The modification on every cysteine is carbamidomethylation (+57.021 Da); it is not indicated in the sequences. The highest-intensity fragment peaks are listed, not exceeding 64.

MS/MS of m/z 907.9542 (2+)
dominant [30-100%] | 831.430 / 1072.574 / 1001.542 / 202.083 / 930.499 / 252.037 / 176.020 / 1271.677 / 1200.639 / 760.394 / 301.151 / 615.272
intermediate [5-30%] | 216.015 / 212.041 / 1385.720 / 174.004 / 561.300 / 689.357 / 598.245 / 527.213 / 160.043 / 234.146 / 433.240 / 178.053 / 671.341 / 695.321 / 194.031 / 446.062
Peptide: SNVENAQAAVAAQQAQSK
Match confidence: secure, 99%
Modifications: none; Chemical formula: C73H123N25O29; Calculated monoisotopic mass: 1813.8919 Da; Mass error: +1.1 ppm; Matched intensity: 75%; Bond coverage: 14 of 17; Order taken from the database: S1-N2, A15-Q16, S17-K18
Annotation: b2+ = 202.083, y2+ = 234.146, b3+ = 301.151, y4+ = 433.240, b5-NH3+ = 527.213, y5+ = 561.300, b6-NH3+ = 598.245, b6+ = 615.272, y6-H2O+ = 671.341, y6+ = 689.357, y7+ = 760.394, y8+ = 831.430, y9+ = 930.499, y10+ = 1001.542, y11+ = 1072.574, y12+ = 1200.639, y13+ = 1271.677, y14+ = 1385.720

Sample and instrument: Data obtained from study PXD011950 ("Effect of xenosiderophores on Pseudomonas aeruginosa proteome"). Sampled organism(s): Pseudomonas aeruginosa PAO1. Cells lysed by sonication; protein precipitated with ammonium acetate in methanol, reduced, alkylated and digested with trypsin; nanoLC-MS/MS on an EASY-nLC 1000 with a Q Exactive Plus, label-free shotgun proteomics. Recorded for this sample: strain: PAO1; material: cell lysate; medium: iron-starvation medium. The protein sample was treated with trypsin for digestion.